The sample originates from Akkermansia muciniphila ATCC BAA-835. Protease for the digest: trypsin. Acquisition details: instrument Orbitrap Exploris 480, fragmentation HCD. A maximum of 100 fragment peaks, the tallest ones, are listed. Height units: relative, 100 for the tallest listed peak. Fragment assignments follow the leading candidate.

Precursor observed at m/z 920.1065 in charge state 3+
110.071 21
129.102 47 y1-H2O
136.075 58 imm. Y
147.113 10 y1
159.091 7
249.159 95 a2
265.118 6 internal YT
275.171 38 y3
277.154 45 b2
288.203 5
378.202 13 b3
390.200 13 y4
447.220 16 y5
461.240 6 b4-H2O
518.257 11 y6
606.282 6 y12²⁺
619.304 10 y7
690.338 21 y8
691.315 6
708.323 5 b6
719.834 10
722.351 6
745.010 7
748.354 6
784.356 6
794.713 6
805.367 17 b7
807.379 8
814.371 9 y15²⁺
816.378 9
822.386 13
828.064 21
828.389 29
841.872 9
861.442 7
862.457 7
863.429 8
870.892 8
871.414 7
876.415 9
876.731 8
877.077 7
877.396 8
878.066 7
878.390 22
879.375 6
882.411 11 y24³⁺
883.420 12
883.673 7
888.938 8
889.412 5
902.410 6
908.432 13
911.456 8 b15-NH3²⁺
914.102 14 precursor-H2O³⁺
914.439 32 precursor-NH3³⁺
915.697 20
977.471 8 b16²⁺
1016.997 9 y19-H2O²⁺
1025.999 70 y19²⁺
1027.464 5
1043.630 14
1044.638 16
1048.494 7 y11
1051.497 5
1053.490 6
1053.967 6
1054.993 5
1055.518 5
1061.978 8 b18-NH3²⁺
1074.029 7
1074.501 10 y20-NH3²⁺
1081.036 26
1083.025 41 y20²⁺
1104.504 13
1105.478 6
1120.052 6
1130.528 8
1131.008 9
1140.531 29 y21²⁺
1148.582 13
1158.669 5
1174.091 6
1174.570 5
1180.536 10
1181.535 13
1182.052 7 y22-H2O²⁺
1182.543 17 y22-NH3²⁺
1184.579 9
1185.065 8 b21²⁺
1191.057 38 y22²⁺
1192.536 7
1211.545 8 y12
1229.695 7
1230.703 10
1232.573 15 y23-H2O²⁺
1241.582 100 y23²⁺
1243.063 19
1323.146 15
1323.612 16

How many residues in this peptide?
A total of 25 residues.

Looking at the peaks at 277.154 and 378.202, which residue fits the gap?
That is a gap of 101.048, so it matches threonine (T) (residue mass 101.048).

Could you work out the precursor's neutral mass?
Using (m/z − 1.00728) × 3, the mass is 2757.298 Da.

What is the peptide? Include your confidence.
LYTTDNPNVLRMEYKDDATAGN[+0.9840]GAK
Posterior probability: 99%